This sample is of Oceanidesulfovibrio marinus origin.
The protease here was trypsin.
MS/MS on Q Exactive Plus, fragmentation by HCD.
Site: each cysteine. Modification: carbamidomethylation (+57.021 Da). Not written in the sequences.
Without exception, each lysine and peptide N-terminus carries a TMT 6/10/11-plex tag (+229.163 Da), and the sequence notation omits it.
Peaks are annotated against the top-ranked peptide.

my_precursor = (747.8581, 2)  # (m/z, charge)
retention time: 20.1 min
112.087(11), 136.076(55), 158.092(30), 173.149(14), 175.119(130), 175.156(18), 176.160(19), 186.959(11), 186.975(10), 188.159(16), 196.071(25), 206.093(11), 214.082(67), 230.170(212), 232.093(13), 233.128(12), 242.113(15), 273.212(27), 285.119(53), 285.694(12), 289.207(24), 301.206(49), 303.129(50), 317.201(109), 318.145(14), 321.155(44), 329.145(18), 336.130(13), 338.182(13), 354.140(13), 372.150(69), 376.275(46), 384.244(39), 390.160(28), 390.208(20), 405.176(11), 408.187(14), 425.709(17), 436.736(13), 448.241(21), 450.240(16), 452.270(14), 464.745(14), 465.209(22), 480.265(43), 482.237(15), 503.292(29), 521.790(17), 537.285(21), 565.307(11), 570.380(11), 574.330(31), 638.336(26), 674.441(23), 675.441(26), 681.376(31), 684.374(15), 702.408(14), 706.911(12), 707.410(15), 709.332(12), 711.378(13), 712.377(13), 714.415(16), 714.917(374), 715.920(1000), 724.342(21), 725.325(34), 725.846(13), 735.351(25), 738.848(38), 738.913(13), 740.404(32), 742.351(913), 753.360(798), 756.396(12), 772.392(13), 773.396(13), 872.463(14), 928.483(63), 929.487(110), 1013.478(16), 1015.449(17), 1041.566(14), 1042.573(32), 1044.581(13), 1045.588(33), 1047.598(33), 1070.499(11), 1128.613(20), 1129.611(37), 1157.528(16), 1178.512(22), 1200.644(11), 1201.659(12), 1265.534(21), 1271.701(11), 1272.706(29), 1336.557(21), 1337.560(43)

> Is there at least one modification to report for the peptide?
The answer is no.

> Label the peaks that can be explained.
175.119	y1
338.182	y2
482.237	y4
742.351	y6
1015.449	y9
1178.512	y10
317.201	b1
480.265	b2
537.285	b3
638.336	b4
753.360	b5
1013.478	b7
1070.499	b8
1157.528	b9
158.092	y1-NH3
321.155	y2-NH3
408.187	y3-NH3
465.209	y4-NH3
724.342	y6-H2O
725.325	y6-NH3
735.351	b5-H2O
289.207	a1
452.270	a2
738.848	parent-H2O^2+
318.145	internal-PYG
405.176	internal-PYGS
112.087	imm. R-NH3
136.076	imm. Y
230.170	tag ion

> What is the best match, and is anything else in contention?
SYGTDPYGSYR, 99%

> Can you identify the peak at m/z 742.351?
m/z 742.351 = y6; the last 6 residues (PYGSYR), charge 1+.

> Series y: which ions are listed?
y1, y2, y4, y6, y9 and y10.

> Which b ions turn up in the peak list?
b1, b2, b3, b4, b5, b7, b8 and b9.

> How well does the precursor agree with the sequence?
From the calculated m/z, 747.8568, an error of +1.8 ppm follows.